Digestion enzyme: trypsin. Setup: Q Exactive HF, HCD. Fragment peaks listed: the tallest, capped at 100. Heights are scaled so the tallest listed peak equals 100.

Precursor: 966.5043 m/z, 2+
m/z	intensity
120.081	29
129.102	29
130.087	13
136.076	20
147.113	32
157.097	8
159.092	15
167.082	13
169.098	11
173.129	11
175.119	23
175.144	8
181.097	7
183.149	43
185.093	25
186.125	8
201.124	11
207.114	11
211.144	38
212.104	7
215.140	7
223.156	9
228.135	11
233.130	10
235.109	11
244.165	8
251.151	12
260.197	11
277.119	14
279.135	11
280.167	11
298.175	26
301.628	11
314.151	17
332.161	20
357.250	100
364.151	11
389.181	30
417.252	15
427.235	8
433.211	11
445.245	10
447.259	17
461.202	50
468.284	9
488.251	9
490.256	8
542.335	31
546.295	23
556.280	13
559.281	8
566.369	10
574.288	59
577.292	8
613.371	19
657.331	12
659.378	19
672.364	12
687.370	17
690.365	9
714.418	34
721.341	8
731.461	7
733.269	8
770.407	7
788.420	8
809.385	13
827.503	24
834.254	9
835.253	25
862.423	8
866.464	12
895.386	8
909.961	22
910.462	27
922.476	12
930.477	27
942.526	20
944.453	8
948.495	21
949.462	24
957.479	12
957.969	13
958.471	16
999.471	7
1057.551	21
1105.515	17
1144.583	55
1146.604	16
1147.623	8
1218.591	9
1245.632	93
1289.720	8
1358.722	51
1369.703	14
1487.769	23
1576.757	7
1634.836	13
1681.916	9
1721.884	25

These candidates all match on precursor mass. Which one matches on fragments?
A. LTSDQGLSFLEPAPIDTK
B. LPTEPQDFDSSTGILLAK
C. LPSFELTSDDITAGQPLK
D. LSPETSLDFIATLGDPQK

C
Compare the matched b and y ions: 4 for A, 4 for B, 24 for C and 6 for D.

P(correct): 0.99
Explained peaks:
* 357.250 = y(3)
* 1245.632 = y(12)
* 574.288 = b(5)
* 1144.583 = y(11)
* 1358.722 = y(13)
* 461.202 = PSFE internal
* 183.149 = a(2)
* 211.144 = b(2)
* 714.418 = y(7)
* 147.113 = y(1)
* 542.335 = y(5)
* 129.102 = y(1)-H2O
* 120.081 = imm F
* 910.462 = y(17)^2+ isotope
* 298.175 = b(3)
* 185.093 = PS internal
* 1721.884 = y(16)
* 827.503 = y(8)
* 1487.769 = y(14)
* 546.295 = a(5)
* 909.961 = y(17)^2+
* 1057.551 = y(10)
* 942.526 = y(9)
* 332.161 = PSF internal
* 659.378 = a(6)
* 613.371 = y(6)
* 314.151 = PSF-H2O internal
* 1105.515 = b(10)
* 687.370 = b(6)
* 417.252 = a(4)
* 277.119 = FE internal
* 167.082 = PS-H2O internal
* 1634.836 = y(15)
* 130.087 = y(1)-NH3
* 556.280 = b(5)-H2O
* 235.109 = SF internal
* 207.114 = SF-CO internal
* 280.167 = b(3)-H2O
* 364.151 = SFE internal
* 260.197 = y(2)
* 445.245 = b(4)
* 468.284 = y(4)-NH3
* 1218.591 = b(11)
* 788.420 = b(7)
* 427.235 = b(4)-H2O
* 157.097 = PS-CO internal
* 215.140 = LT internal
* 770.407 = b(7)-H2O